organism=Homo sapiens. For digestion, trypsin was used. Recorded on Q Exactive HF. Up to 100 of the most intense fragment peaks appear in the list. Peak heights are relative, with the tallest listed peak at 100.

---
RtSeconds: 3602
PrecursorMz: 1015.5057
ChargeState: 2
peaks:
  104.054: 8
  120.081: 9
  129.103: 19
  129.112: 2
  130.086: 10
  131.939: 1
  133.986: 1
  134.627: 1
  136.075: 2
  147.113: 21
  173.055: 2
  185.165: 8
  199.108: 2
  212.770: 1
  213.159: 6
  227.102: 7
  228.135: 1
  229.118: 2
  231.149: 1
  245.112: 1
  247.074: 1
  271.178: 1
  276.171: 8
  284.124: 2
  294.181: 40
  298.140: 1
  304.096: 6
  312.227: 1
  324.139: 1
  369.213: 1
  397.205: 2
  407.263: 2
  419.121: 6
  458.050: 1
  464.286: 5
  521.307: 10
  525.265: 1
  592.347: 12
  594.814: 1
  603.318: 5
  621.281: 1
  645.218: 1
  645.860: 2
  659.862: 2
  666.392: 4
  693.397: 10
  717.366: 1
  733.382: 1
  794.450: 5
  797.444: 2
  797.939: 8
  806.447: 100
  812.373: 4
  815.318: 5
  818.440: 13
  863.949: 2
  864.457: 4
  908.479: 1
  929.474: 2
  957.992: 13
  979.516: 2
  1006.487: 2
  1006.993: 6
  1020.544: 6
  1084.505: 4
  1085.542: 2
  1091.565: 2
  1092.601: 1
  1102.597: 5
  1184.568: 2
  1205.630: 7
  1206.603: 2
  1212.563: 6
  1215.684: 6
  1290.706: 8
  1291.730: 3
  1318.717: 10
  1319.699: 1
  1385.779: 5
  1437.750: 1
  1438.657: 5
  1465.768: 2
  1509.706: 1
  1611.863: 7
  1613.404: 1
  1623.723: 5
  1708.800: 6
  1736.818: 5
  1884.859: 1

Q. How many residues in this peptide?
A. A total of 19 residues.

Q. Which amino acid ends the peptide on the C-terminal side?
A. Lysine, written K.

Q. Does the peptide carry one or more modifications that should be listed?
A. Negative.

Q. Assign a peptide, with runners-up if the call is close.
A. DGMDPEGLLRQPEAGGIFK
Estimated confidence: near certain

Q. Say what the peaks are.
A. 104.054 M immonium | 120.081 F immonium | 129.103 y(1)-H2O+ | 129.112 R immonium | 130.086 y(1)-NH3+ | 147.113 y(1)+ | 173.055 b(2)+ | 199.108 PE-CO internal | 227.102 PE internal | 228.135 GGI internal | 247.074 MD internal | 276.171 y(2)-H2O+ | 284.124 PEG internal | 294.181 y(2)+ | 298.140 PEA internal | 304.096 b(3)+ | 397.205 PEGL internal | 407.263 y(3)+ | 419.121 b(4)+ | 464.286 y(4)+ | 521.307 y(5)+ | 525.265 PEAGGI internal | 592.347 y(6)+ | 645.218 b(6)+ | 666.392 PEGLLR internal | 693.397 y(13)++ | 797.444 y(15)-H2O++ | 797.939 y(15)-NH3++ | 806.447 y(15)++ | 812.373 b(16)++ | 815.318 b(8)+ | 818.440 y(8)+ | 863.949 y(16)++ | 929.474 y(17)++ | 957.992 y(18)++ | 1006.487 prec-H2O++ | 1006.993 prec-NH3++ | 1084.505 b(10)+ | 1102.597 y(10)+ | 1184.568 a(11)+ | 1212.563 b(11)+ | 1215.684 y(11)+ | 1385.779 y(13)+ | 1438.657 b(13)+ | 1509.706 b(14)+ | 1611.863 y(15)+ | 1623.723 b(16)+ | 1736.818 b(17)+

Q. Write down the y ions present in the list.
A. y1, y2, y3, y4, y5, y6, y8, y10, y11, y13, y15, y16, y17 and y18.

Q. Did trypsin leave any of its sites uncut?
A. Cleavage was missed after R10, for a total of 1.